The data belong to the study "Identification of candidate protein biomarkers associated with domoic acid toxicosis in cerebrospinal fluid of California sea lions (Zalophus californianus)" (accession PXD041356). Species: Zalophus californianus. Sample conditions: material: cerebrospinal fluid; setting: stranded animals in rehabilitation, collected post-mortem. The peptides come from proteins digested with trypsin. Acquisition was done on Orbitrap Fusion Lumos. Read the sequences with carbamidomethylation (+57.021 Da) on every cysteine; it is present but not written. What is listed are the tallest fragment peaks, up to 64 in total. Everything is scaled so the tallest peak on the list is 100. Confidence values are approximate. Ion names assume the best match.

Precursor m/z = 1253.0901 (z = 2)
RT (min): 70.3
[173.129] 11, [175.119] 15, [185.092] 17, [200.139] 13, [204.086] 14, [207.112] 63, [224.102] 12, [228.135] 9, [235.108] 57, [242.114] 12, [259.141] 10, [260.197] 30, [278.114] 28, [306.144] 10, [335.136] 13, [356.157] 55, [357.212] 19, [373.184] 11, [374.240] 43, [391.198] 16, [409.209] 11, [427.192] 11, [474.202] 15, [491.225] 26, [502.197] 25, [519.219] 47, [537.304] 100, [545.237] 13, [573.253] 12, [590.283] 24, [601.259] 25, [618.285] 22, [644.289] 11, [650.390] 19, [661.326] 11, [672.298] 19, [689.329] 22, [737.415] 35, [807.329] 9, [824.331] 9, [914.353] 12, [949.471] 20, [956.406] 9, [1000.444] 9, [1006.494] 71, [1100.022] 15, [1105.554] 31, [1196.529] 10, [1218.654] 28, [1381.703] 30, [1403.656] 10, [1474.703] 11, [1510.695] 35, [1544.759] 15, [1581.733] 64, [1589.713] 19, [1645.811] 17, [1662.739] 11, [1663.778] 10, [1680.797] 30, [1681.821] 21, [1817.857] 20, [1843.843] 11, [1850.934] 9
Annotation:
m/z 173.129: a2
m/z 175.119: y1
m/z 949.471: y8
m/z 1006.494: y9
m/z 1105.554: y10
m/z 1218.654: y11
m/z 1381.703: y12
m/z 1544.759: y13
m/z 1645.811: y14
m/z 1817.857: y16
Top candidate: VTGDEWGDTYYLVGPYTEQGVR (fairly high, 90%)
Molecular formula: C113H161N27O38 | Mass error: +6.4 ppm | Cleavages seen: 9 of 21 | From protein: Glycogen [starch] synthase (GYS1, A0A6J2EXL8) | Location: 53-74 | Stretches of unproven order: V1-W6, G7-D8, P15-V21